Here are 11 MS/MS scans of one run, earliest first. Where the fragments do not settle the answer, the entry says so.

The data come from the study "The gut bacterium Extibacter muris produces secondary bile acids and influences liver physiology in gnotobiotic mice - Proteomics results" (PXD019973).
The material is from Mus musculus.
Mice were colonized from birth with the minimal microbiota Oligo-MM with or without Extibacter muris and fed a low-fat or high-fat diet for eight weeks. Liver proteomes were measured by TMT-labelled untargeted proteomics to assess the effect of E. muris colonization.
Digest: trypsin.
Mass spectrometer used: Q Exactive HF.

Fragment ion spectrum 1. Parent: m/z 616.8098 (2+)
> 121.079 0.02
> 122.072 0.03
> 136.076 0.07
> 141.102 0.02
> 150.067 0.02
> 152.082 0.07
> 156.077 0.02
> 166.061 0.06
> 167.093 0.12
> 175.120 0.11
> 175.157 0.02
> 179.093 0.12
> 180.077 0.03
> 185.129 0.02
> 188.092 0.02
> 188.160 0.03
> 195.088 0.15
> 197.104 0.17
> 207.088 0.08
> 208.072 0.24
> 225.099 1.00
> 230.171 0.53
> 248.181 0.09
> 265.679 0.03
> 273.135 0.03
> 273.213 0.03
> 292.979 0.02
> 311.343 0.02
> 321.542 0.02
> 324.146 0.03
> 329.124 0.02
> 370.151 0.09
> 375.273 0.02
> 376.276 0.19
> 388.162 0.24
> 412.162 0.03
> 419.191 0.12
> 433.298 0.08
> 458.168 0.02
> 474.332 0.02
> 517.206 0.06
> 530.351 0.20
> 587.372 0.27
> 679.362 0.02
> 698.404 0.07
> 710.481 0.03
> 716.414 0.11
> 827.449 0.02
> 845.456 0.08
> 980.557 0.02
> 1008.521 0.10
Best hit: SHYEEGPGK[TMT6plex] 99%
Formula: C51[13C]4H82N13[15N]O18
Theoretical neutral mass: 1231.6036 Da
From protein: Cytochrome c oxidase subunit 7C, mitochondrial (Cox7c, P17665)
Measured neutral mass: 1231.605 Da
Order not fixed by the main ion series: S1-H2
Assigned peaks:
immonium Y 136.076
a2 197.104
b2-H2O 207.088
b2 225.099
intact tag 230.171
b3-H2O 370.151
y1 376.276
b3 388.162
y2 433.298
b4 517.206
y3 530.351
y4 587.372
y5-H2O 698.404
y5 716.414
y6-H2O 827.449
y6 845.456
y7 1008.521

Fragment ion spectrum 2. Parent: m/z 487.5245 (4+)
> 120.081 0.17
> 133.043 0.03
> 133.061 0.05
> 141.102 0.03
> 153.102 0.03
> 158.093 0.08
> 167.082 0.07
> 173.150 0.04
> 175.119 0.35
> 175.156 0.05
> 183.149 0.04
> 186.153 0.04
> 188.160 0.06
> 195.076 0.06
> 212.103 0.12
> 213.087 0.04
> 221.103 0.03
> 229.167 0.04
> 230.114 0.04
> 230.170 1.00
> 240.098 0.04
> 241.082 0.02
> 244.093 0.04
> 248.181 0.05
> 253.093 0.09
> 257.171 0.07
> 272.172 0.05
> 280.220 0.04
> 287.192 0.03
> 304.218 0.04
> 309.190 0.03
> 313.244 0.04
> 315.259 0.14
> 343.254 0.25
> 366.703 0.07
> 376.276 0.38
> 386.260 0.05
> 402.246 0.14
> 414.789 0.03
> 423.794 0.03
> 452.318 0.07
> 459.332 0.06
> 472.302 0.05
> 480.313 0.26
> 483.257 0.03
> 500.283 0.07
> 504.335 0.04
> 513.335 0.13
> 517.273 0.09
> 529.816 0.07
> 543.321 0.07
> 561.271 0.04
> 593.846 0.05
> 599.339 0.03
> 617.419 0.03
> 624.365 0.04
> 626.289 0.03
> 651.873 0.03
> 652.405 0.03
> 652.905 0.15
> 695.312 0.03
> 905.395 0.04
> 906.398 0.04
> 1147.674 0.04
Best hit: [TMT6plex]-IHHDQ[Deamidated]PMK[TMT6plex]PLDR isolated at M+1 55% / [TMT6plex]-IHHDQPMK[TMT6plex]PLDR isolated at M+2 35%
Measured neutral mass: 1946.069 Da (M+1 peak)
Assigned peaks, assuming the first:
y1-NH3 158.093
y1 175.119
intact tag 230.170
b3++ 309.190
a1 315.259
b1 343.254
b4++ 366.703
a2 452.318
b2 480.313
y4-NH3 483.257
y4 500.283
y7++ 543.321

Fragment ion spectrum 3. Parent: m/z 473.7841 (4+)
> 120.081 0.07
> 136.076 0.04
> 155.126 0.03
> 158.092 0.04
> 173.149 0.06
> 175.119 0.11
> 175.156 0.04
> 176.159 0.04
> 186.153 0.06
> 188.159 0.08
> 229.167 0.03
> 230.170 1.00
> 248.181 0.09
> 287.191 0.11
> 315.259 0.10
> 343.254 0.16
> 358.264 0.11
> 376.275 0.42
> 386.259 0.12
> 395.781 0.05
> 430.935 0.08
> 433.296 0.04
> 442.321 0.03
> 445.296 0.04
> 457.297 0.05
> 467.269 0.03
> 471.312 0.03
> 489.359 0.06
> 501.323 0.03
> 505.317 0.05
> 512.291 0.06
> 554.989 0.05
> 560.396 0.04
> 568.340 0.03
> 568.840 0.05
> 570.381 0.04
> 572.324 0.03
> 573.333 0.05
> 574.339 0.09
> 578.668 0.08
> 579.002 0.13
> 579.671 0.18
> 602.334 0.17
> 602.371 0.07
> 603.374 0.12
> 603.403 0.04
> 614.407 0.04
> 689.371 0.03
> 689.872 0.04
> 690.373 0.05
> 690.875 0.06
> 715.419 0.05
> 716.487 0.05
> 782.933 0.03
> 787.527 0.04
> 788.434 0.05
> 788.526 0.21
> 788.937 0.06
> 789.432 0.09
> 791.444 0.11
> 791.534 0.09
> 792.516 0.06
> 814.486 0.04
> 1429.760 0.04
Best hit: [TMT6plex]-GVSEIVHEGK[TMT6plex]K[TMT6plex] plus a sodium ion in place of a proton (+21.982 Da), site not determined 90%
From protein: Fatty acid-binding protein, liver (Fabp1, P12710)
Measured neutral mass: 1891.107 Da
Assigned peaks:
intact tag 230.170
b1 287.191
a2 358.264
y1 376.275
b2 386.259
y3++ 395.781
y7+++ 430.935
a3 445.296
b7-H2O++ 467.269
a4 574.339
b4 602.334
b5 715.419
b6 814.486

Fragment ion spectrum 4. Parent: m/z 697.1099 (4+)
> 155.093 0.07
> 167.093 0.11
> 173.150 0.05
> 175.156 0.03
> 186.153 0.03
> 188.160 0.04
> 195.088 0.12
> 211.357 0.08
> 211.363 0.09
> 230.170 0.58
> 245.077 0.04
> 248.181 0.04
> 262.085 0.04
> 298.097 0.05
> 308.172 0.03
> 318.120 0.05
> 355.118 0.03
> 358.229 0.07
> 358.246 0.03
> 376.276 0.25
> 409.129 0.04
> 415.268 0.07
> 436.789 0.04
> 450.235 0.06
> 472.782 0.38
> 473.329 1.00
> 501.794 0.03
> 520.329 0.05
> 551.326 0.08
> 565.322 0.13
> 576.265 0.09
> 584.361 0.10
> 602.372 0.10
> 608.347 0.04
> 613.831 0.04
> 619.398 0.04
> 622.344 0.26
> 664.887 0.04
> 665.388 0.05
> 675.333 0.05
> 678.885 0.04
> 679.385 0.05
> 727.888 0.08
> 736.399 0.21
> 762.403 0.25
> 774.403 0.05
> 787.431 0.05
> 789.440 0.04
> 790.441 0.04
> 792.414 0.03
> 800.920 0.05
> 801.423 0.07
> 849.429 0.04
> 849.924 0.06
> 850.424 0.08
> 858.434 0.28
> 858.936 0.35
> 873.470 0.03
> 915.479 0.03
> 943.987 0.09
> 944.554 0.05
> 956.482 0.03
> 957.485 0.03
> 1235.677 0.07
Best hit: [TMT6plex]-QK[TMT6plex]NN[Deamidated]GQNLDEDLGHC[Carbamidomethyl]EPK[TMT6plex] isolated at M+1 90%
Formula: C108[13C]12H193N30[15N]3O40S
Theoretical neutral mass: 2783.4117 Da
From protein: GrpE protein homolog 1, mitochondrial (Grpel1, Q99LP6)
Measured neutral mass: 2784.410 Da (M+1 peak)
Order not fixed by the main ion series: G5-Q6
Assigned peaks:
int GH-CO 167.093
int GH 195.088
intact tag 230.170
int DE 245.077
int HC[Carbamidomethyl] 298.097
int LGH 308.172
int GHC[Carbamidomethyl] 355.118
b1 358.229
b2++ 358.246
y1 376.276
b3++ 415.268
y5++ 450.235
b4++ 472.782
y2 473.329
b6++ 565.322
y3-H2O 584.361
y3 602.372
b7-NH3++ 613.831
b7++ 622.344
b8++ 678.885
b8++ iso1 679.385
b9-NH3++ 727.888
b9++ 736.399
y4 762.403
b10-NH3++ 792.414
b10++ 800.920
b10++ iso1 801.423
b11-H2O++ 849.429
b11-NH3++ 849.924
b11-NH3++ iso1 850.424
b11++ 858.434
b11++ iso1 858.936
b4 944.554
y6 956.482
y6 iso1 957.485

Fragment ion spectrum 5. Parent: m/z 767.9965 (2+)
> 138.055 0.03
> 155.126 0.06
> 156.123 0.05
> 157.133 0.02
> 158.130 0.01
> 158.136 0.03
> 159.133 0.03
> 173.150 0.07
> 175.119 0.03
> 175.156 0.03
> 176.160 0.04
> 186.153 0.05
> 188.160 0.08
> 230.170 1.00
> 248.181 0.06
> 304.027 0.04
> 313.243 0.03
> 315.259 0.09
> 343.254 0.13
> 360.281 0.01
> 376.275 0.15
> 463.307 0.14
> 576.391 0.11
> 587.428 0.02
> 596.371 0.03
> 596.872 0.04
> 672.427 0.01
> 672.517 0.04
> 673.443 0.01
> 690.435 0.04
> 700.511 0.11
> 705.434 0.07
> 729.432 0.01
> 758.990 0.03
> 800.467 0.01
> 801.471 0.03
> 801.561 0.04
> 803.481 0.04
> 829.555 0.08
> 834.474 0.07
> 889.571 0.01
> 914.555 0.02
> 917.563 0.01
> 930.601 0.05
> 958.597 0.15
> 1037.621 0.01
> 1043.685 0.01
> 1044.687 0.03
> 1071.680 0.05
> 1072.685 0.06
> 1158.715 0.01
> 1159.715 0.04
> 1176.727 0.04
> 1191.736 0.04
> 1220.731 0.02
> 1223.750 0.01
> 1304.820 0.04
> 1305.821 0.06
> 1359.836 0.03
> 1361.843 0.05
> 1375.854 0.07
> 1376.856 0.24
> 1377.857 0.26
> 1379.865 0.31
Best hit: [TMT6plex]-LK[TMT6plex]EEISK[TMT6plex] isolated at M+1 99%
Formula: C61[13C]12H127N12[15N]3O19
Theoretical neutral mass: 1532.9746 Da
From protein: Stress-70 protein, mitochondrial (Hspa9, P38647)
Measured neutral mass: 1533.978 Da (M+1 peak)
Order not fixed by the main ion series: none
Assigned peaks:
intact tag 230.170
a1 315.259
b1 343.254
y1 376.275
y2 463.307
y3 576.391
y6++ 596.371
y6++ iso1 596.872
a2 672.517
b2 700.511
y4 705.434
int K[TMT6plex]EEI 729.432
a3 801.561
b3 829.555
y5 834.474
a4 930.601
b4 958.597
a5 1043.685
a5 iso1 1044.687
b5 1071.680
b5 iso1 1072.685
b6 1158.715
b6 iso1 1159.715
y6 1191.736

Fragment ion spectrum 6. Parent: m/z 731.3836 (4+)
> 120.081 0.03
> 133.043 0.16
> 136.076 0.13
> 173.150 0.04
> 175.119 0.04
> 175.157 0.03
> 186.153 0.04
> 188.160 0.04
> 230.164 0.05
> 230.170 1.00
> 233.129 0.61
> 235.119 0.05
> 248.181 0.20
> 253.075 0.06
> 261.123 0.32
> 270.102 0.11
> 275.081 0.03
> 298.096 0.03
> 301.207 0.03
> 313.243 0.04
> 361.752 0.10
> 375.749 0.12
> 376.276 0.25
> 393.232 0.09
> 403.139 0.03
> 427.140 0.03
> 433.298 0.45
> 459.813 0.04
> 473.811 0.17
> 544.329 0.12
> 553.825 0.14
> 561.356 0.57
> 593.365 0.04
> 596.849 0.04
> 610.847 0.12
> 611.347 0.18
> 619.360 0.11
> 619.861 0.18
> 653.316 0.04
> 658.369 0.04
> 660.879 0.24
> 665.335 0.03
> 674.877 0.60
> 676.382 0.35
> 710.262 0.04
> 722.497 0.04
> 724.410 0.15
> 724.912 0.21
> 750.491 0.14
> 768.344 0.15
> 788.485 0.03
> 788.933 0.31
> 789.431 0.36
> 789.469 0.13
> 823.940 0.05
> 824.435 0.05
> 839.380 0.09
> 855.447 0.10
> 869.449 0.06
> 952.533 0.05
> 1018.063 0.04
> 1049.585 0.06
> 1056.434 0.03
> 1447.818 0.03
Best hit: [TMT6plex]-YK[TMT6plex]PVC[Carbamidomethyl]NQVEC[Carbamidomethyl]HPYLN[Deamidated]QGK[TMT6plex] 99%
Formula: C121[13C]12H207N30[15N]3O36S2
Theoretical neutral mass: 2921.5137 Da
From protein: Estradiol 17 beta-dehydrogenase 5 (Akr1c6, P70694)
Measured neutral mass: 2921.505 Da
Order not fixed by the main ion series: P3-V4, C10-H11
Assigned peaks:
immonium C(cam) 133.043
immonium Y 136.076
intact tag 230.170
int PY-CO 233.129
int HP 235.119
int PY 261.123
int C[Carbamidomethyl]H-CO 270.102
int C[Carbamidomethyl]N 275.081
int C[Carbamidomethyl]H 298.096
b2++ 375.749
y1 376.276
b1 393.232
int C[Carbamidomethyl]NQ 403.139
int EC[Carbamidomethyl]H 427.140
y2 433.298
b4++ 473.811
y3-NH3 544.329
b5++ 553.825
y3 561.356
b6++ 610.847
b6++ iso1 611.347
y4-H2O 658.369
b7++ 674.877
y4 676.382
a2 722.497
b8++ 724.410
b8++ iso1 724.912
b2 750.491
b9++ 788.933
b9++ iso1 789.431
y5 789.469
y6 952.533
y7 1049.585
b8 1447.818

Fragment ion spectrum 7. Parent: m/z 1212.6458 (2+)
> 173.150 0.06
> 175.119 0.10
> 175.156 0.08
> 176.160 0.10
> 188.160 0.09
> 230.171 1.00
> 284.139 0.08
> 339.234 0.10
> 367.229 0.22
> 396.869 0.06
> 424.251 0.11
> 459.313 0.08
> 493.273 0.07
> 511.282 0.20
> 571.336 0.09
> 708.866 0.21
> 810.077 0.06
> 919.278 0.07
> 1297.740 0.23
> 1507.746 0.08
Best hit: [TMT6plex]-HGSWGSGLDMHTK[TMT6plex]PWIR isolated at M+1 90%
Formula: C104[13C]8H169N29[15N]2O27S
Theoretical neutral mass: 2422.2734 Da
From protein: Betaine--homocysteine S-methyltransferase 1 (Bhmt, O35490)
Measured neutral mass: 2423.277 Da (M+1 peak)
Order not fixed by the main ion series: W4-D9, M10-K13, P14-I16
Assigned peaks:
y1 175.119
intact tag 230.171
a1 339.234
b1 367.229
b2 424.251
b3-H2O 493.273
b3 511.282
y4 571.336
y8 1297.740

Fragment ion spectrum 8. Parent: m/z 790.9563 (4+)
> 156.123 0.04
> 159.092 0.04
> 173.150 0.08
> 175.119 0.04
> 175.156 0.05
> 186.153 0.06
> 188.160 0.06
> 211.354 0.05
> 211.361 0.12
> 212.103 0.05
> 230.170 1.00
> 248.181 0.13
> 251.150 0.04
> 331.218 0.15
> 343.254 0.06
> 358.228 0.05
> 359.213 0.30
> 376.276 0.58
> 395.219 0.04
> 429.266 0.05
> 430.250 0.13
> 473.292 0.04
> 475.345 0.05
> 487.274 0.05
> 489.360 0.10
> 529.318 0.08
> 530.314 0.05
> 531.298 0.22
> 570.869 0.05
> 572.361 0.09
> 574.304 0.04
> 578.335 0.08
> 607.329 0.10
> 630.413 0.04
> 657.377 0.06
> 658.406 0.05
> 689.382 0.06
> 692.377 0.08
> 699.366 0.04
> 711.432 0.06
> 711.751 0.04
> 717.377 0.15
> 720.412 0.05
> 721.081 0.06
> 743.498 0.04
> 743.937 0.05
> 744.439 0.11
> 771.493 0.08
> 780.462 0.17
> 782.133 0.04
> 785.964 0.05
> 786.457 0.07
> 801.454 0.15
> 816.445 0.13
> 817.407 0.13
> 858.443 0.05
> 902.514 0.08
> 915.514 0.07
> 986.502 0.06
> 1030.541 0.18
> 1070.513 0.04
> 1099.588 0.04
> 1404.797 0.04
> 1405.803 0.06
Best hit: [TMT6plex]-EATWVVDVK[TMT6plex]N[Deamidated]GK[TMT6plex]GSVLPNSDK[TMT6plex] 90%
Formula: C130[13C]16H238N30[15N]4O42
Theoretical neutral mass: 3159.7951 Da
From protein: Sterol carrier protein 2 (Scp2, P32020)
Measured neutral mass: 3159.796 Da
Order not fixed by the main ion series: V8-K9, G11-V15, S19-D20
Assigned peaks:
immonium W 159.092
int PN 212.103
intact tag 230.170
a1 331.218
b1 359.213
y1 376.276
y5++ 395.219
b2 430.250
y2-H2O 473.292
int K[TMT6plex]N[Deamidated]G 530.314
b3 531.298
int DVK[TMT6plex] 572.361
y3 578.335
a4 689.382
y4 692.377
b4-H2O 699.366
b4 717.377
b9++ 743.937
y11++ 780.462
parent-H2O++++ 786.457
b10++ 801.454
b5 816.445
y6 902.514
b6 915.514
b7 1030.541

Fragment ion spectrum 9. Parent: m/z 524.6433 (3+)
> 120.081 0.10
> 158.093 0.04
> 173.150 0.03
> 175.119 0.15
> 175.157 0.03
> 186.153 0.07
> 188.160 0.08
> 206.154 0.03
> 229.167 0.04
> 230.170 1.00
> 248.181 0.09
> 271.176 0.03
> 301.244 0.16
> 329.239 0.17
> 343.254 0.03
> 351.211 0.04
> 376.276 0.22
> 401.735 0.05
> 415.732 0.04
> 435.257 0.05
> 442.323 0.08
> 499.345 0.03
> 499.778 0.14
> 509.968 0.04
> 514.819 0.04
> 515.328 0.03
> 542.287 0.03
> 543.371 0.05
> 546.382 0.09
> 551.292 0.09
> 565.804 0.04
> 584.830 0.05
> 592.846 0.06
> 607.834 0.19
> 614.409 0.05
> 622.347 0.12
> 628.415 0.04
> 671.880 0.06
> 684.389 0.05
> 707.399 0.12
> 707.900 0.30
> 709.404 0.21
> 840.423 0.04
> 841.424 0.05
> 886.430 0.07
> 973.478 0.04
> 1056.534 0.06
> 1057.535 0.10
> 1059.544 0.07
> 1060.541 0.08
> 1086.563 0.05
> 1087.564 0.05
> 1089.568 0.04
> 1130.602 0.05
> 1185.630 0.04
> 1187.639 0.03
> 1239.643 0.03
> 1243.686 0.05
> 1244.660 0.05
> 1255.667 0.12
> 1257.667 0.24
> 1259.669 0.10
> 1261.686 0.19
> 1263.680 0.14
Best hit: [TMT6plex]-VITAFNEGLK[TMT6plex] plus a sodium ion in place of a proton (+21.982 Da), site not determined 90%
Measured neutral mass: 1570.908 Da
Assigned peaks:
immonium F 120.081
intact tag 230.170
a1 301.244
b1 329.239
y1 376.276
b2 442.323
b3 543.371
y3 546.382
y8++ 565.804
b4 614.409
y9++ 622.347
y8 1130.602
y9 1243.686

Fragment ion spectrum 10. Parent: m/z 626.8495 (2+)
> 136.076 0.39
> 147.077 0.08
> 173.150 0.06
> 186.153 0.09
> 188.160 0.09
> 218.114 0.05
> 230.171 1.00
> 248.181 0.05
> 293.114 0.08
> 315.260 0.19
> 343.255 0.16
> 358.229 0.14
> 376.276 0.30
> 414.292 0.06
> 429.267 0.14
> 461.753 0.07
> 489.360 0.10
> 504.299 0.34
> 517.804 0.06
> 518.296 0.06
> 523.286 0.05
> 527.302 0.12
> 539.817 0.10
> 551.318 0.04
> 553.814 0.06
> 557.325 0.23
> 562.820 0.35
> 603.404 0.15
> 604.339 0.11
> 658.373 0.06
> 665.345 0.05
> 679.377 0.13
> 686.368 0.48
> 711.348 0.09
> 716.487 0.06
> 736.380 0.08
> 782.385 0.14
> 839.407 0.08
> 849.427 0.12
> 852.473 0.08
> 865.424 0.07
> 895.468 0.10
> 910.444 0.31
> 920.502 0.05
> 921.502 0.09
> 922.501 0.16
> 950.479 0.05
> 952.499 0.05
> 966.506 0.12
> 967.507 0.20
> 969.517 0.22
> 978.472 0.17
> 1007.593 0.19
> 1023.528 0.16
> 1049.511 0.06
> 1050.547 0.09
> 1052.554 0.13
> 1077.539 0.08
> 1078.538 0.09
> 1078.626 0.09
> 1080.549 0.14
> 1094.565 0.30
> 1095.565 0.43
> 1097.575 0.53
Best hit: [TMT6plex]-LAC[Carbamidomethyl]SSQ[Deamidated]K[TMT6plex] 50%
Measured neutral mass: 1251.684 Da
Assigned peaks:
intact tag 230.171
a1 315.260
b1 343.255
y1 376.276
b2 414.292
y4 679.377
y5 839.407
y6 910.444

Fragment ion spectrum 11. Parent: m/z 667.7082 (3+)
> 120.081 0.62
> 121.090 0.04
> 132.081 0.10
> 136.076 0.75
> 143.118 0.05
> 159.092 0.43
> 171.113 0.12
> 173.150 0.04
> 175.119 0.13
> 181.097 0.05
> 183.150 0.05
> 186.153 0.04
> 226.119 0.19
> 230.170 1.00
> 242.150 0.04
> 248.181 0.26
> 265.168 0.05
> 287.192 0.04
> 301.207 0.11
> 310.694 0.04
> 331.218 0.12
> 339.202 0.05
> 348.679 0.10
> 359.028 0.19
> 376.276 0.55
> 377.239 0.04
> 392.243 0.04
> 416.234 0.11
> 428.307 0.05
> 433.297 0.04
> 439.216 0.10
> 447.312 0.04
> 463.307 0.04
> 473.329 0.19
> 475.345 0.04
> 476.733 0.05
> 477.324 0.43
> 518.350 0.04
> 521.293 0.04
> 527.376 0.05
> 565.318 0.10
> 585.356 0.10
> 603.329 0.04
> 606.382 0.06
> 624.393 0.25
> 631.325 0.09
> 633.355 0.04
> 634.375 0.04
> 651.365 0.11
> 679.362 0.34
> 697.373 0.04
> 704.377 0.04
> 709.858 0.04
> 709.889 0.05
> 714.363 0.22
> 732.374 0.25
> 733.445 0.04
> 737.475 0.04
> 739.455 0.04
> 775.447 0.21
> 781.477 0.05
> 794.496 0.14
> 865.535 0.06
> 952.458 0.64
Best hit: [TMT6plex]-AN[Deamidated]NTTYGLAAGLFTK[TMT6plex] 95%
Formula: C85[13C]8H147N19[15N]2O27
Theoretical neutral mass: 2000.0984 Da
From protein: Aldehyde dehydrogenase 1A1 (Aldh1a1, P24549)
Measured neutral mass: 2000.103 Da
Order not fixed by the main ion series: N3-T4, Y6-G7, L8-A9
Assigned peaks:
immonium F 120.081
immonium Y 136.076
int GL-CO 143.118
int GL 171.113
intact tag 230.170
int GLA 242.150
b1 301.207
y1 376.276
b2 416.234
y2 477.324
a4 603.329
y3-H2O 606.382
y3 624.393
b4 631.325
a5 704.377
b5-H2O 714.363
b5 732.374
y4 737.475
y5 794.496
y6 865.535
b7 952.458